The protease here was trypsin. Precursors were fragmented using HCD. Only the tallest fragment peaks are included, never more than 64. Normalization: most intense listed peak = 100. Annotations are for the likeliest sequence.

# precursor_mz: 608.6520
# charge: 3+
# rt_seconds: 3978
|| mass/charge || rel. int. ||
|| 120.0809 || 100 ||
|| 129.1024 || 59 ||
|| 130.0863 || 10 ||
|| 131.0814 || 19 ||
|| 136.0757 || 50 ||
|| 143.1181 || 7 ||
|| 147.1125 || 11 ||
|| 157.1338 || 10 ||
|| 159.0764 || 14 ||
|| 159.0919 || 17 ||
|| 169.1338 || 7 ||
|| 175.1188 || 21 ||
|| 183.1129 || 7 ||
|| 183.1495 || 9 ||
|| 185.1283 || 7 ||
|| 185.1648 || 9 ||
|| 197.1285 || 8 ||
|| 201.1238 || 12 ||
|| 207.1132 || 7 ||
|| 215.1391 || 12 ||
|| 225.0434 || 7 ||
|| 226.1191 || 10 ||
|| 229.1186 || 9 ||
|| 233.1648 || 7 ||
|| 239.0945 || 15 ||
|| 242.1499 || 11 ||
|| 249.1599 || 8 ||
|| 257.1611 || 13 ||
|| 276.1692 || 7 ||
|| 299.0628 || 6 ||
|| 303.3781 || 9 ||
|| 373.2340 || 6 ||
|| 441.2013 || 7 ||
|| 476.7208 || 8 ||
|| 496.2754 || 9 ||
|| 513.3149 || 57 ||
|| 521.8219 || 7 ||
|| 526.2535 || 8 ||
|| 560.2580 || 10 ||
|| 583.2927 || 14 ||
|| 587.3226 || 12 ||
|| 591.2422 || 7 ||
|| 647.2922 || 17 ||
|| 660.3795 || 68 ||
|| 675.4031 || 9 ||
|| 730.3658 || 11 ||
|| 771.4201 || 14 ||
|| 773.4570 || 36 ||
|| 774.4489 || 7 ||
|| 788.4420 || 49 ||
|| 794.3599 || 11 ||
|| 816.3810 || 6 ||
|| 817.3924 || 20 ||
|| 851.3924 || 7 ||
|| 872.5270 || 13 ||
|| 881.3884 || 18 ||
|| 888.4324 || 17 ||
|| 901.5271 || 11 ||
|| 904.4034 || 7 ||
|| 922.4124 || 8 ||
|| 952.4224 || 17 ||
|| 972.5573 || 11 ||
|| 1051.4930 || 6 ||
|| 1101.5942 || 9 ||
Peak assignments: [(120.0809, "imm(F)"), (129.1024, "a(2)"), (131.0814, "internal AS-CO"), (159.0764, "internal AS"), (175.1188, "y(1)"), (201.1238, "internal DI-CO"), (229.1186, "internal DI"), (276.1692, "y(2)"), (441.2013, "y(7)++"), (476.7208, "y(8)++"), (526.2535, "y(9)++"), (560.2580, "y(4)"), (583.2927, "y(5)-CH4SO"), (587.3226, "precursor-CH4SO+++"), (647.2922, "y(5)"), (660.3795, "b(6)"), (730.3658, "y(6)-CH4SO"), (773.4570, "b(7)"), (794.3599, "y(6)"), (817.3924, "y(7)-CH4SO"), (872.5270, "b(8)"), (881.3884, "y(7)"), (888.4324, "y(8)-CH4SO"), (952.4224, "y(8)"), (1051.4930, "y(9)")]
Proposed peptides: {"VGFKDIIVASFSHM[Oxidation]TR": 0.99}
Monoisotopic mass: 1822.9400 Da
Precursor error: -3.2 ppm
Backbone bonds with an ion: 9 of 15
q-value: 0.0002
Order taken from the database: V1-I6, H13-M14